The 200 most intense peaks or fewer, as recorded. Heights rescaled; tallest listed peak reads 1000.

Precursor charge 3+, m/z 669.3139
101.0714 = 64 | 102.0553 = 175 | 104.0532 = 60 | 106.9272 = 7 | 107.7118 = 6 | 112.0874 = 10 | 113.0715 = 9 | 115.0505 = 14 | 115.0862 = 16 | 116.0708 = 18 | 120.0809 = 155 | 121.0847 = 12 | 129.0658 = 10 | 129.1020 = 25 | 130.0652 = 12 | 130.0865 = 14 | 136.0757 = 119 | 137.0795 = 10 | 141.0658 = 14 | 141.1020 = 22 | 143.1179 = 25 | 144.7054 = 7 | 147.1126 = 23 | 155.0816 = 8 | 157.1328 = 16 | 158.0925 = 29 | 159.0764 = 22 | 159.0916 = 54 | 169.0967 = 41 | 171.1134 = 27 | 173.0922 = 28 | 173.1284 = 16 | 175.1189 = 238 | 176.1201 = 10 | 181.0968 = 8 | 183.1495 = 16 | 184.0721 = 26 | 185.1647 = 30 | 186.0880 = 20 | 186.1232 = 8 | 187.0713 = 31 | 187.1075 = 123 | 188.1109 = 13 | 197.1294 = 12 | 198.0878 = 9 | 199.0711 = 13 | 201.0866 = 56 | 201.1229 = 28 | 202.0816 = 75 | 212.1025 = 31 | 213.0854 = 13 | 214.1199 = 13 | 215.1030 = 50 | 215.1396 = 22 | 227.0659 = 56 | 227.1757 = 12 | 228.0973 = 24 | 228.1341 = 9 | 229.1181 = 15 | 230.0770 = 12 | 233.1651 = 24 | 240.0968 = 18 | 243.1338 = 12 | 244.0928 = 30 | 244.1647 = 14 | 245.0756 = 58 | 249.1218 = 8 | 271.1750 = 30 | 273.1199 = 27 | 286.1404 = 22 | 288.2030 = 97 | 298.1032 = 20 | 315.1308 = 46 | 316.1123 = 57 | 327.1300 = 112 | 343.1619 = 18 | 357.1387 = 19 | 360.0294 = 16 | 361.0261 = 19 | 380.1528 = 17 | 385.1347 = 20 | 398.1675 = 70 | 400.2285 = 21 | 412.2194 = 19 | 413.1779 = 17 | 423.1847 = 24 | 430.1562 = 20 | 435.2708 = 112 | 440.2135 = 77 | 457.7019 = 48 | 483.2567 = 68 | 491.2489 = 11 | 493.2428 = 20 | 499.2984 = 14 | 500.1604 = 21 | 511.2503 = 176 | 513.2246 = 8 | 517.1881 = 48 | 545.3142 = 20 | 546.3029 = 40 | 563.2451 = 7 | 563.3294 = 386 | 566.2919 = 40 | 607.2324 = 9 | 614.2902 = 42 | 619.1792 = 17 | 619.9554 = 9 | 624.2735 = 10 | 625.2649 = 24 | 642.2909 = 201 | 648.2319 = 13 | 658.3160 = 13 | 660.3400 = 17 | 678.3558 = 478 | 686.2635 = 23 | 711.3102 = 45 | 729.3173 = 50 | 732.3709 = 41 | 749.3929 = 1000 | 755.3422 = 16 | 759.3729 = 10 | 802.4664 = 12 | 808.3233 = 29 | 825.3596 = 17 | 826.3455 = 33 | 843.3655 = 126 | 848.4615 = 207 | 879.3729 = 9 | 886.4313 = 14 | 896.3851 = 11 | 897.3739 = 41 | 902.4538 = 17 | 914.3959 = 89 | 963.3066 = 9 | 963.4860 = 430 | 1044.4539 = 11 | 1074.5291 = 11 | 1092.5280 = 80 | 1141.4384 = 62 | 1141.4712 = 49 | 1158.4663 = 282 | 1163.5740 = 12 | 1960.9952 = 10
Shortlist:
1) APNDLMSNAEDVADQFLR | 99%
PTMs: none
Molecular formula: C84H132N24O31S
Calculated monoisotopic mass: 2004.9211 Da
Precursor error: -0.6 ppm
Matched intensity: 82%
Cleavages seen: 15 of 17
Organism: Danio rerio
Order not shown by the fragments: A1-P2, N3-D4
Matched peaks:
| m/z | ion |
|---|---|
| 101.0714 | immonium Q |
| 102.0553 | immonium E |
| 104.0532 | immonium M |
| 112.0874 | immonium R-NH3 |
| 120.0809 | immonium F |
| 121.0847 | immonium F+i |
| 141.1020 | a2 |
| 143.1179 | int. VA-CO |
| 158.0925 | y1-NH3 |
| 159.0764 | int. AD-CO |
| 169.0967 | b2 |
| 171.1134 | int. VA |
| 173.0922 | int. AE-CO |
| 175.1189 | y1 |
| 176.1201 | y1+i |
| 184.0721 | int. SN-H2O |
| 186.0880 | int. NA |
| 187.0713 | int. AD |
| 187.1075 | int. DV-CO |
| 188.1109 | int. DV-CO+i |
| 201.0866 | int. AE |
| 201.1229 | int. DL-CO |
| 202.0816 | int. SN |
| 212.1025 | int. PN |
| 215.1030 | int. DV |
| 227.0659 | int. ED-H2O |
| 229.1181 | int. DL |
| 230.0770 | int. ND |
| 244.0928 | int. DQ |
| 245.0756 | int. ED |
| 271.1750 | y2-NH3 |
| 273.1199 | int. SNA |
| 286.1404 | int. DVA |
| 288.2030 | y2 |
| 298.1032 | int. AED-H2O |
| 315.1308 | int. NAE |
| 316.1123 | int. AED |
| 327.1300 | int. PND |
| 343.1619 | int. NDL |
| 380.1528 | b4-H2O |
| 398.1675 | b4 |
| 430.1562 | int. NAED |
| 435.2708 | y3 |
| 440.2135 | int. PNDL |
| 483.2567 | a5 |
| 493.2428 | b5-H2O |
| 511.2503 | b5 |
| 546.3029 | y4-NH3 |
| 563.3294 | y4 |
| 625.2649 | b6-NH3 |
| 642.2909 | b6 |
| 660.3400 | y5-H2O |
| 678.3558 | y5 |
| 711.3102 | b7-H2O |
| 729.3173 | b7 |
| 732.3709 | y6-NH3 |
| 749.3929 | y6 |
| 825.3596 | b8-H2O |
| 826.3455 | b8-NH3 |
| 843.3655 | b8 |
| 848.4615 | y7 |
| 896.3851 | b9-H2O |
| 897.3739 | b9-NH3 |
| 914.3959 | b9 |
| 963.4860 | y8 |
| 1074.5291 | y9-H2O |
| 1092.5280 | y9 |
| 1141.4384 | b11-NH3 |
| 1158.4663 | b11 |
| 1163.5740 | y10 |

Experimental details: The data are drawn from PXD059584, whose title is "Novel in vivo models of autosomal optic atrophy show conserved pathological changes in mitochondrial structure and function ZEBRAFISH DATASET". The sample was sourced from Danio rerio. Sample conditions: material: larval heads. The digestion used trypsin. Spectrometer: Q Exactive. Note that fragments of known charge are reported as if singly charged.